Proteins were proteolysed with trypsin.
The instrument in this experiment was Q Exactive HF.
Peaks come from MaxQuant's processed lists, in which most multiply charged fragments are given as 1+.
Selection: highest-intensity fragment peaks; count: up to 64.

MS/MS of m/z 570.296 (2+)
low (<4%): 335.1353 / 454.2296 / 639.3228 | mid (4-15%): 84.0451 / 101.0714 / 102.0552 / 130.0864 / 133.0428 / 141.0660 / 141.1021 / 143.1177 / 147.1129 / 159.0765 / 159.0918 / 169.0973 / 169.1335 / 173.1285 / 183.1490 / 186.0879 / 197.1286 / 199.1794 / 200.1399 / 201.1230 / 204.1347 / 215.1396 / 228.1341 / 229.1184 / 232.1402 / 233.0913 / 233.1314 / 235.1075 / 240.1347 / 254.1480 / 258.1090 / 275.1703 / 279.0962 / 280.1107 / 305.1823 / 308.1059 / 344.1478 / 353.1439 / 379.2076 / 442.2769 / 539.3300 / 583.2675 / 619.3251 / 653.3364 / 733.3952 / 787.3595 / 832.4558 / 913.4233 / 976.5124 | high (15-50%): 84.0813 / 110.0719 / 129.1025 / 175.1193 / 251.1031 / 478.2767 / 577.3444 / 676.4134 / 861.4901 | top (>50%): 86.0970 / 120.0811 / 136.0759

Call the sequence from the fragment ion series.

The 2+ precursor ion, m/z 570.296, has neutral mass 1138.577 Da.

y series, read from the C-terminus, starting from water plus a proton (19.018):
y1 175.1193: +156.1015 = R
y2 232.1402: +57.0209 = G
y3 379.2076: +147.0674 = F
y4 478.2767: +99.0691 = V
y5 577.3444: +99.0677 = V
y6 676.4134: +99.0690 = V
y8 861.4901: +185.0767 = a gap (could be A + N, or G + Q, in either order)
y9 976.5124: +115.0223 = D
Beyond the last y ion, up to the whole peptide (MH+): 163.07 = Y

Combined: YD(185.0767 Da)VVVFGR. These steps give only the mass of each gap.

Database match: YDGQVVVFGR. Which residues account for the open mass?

Gap 185.0767 -> GQ (185.080)
Whole peptide: calculated 1138.577 Da, measured 1138.577.

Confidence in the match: 99%
Fragment annotation: 84.05 is imm(Q-NH3); 101.07 is imm(Q); 120.08 is imm(F); 136.08 is imm(Y); 175.12 is y1; 186.09 is int GQ; 200.14 is int QV-CO; 228.13 is int QV; 232.14 is y2; 251.10 is a2; 279.10 is b2; 379.21 is y3; 478.28 is y4; 577.34 is y5; 676.41 is y6; 861.49 is y8; 976.51 is y9